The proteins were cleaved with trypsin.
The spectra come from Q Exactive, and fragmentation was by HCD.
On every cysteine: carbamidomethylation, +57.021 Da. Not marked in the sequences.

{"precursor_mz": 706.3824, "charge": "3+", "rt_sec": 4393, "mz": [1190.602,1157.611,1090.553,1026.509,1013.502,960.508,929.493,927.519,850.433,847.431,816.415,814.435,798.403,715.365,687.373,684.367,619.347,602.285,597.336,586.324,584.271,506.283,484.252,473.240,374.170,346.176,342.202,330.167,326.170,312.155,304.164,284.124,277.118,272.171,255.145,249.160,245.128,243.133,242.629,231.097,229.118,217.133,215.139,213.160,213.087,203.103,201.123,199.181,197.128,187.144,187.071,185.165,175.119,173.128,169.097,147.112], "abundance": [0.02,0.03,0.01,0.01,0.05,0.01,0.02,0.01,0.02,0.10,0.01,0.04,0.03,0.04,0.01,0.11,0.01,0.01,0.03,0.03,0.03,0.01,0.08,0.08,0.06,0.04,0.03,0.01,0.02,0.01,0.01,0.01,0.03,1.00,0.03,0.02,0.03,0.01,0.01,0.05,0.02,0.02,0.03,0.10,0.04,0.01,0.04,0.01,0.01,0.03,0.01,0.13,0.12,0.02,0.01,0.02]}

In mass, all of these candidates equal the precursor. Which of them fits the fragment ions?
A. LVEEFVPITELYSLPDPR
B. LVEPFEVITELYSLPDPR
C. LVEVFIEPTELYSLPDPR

Choose B, LVEPFEVITELYSLPDPR.

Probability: 99%
Matched peaks: 175.119 is y1; 272.171 is y2; 484.252 is y4; 242.629 is y4++; 597.336 is y5; 684.367 is y6; 847.431 is y7; 960.508 is y8; 1190.602 is y10; 213.160 is b2; 342.202 is b3; 586.324 is b5; 715.365 is b6; 814.435 is b7; 927.519 is b8; 1157.611 is b10; 255.145 is y2-NH3; 185.165 is a2; 687.373 is a6; 173.128 is int(SL-CO); 187.144 is int(IT-CO); 197.128 is int(IT-H2O); 201.123 is int(SL); 203.103 is int(TE-CO); 213.087 is int(PD); 215.139 is int(IT); 217.133 is int(PF-CO); 229.118 is int(VE); 231.097 is int(TE); 243.133 is int(EL); 245.128 is int(PF); 277.118 is int(FE); 326.170 is int(VEP); 374.170 is int(EPF); 473.240 is int(VEPF)